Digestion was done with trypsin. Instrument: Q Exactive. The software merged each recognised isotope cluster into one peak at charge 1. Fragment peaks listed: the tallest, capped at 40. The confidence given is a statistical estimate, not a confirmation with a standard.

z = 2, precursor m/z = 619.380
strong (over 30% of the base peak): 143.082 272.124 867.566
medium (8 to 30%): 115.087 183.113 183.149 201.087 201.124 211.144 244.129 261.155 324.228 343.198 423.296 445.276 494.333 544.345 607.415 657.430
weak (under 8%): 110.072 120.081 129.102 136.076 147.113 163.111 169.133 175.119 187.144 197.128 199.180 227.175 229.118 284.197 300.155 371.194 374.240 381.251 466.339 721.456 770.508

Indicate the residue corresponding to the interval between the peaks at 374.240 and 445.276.
Gap: 71.036 | Match: alanine (A) | Residue mass: 71.037

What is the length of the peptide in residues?
The peptide has 12 residues.

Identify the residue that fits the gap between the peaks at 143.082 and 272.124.
The two peaks differ by 129.042; this matches glutamate (E), residue mass 129.043.

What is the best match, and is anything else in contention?
AAEVPLIVAINK (99%)

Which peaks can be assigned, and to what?
b3 272.124
b2 143.082
y8 867.566
int. PLIVA 494.333
a2 115.087
int. PL 211.144
int. PLI 324.228
y4 445.276
int. PL-CO 183.149
y5 544.345
y2 261.155
int. EV-CO 201.124
int. VPLI 423.296
y6 657.430
a3 244.129
int. PLIVAI 607.415
int. AE 201.087
a4 343.198
b4 371.194
int. LI-CO 199.180
int. EV 229.118
y1-H2O 129.102
y3 374.240
y1 147.113
y7 770.508
int. LI 227.175
int. AEV 300.155
int. IVA 284.197
int. VP-CO 169.133
int. VP 197.128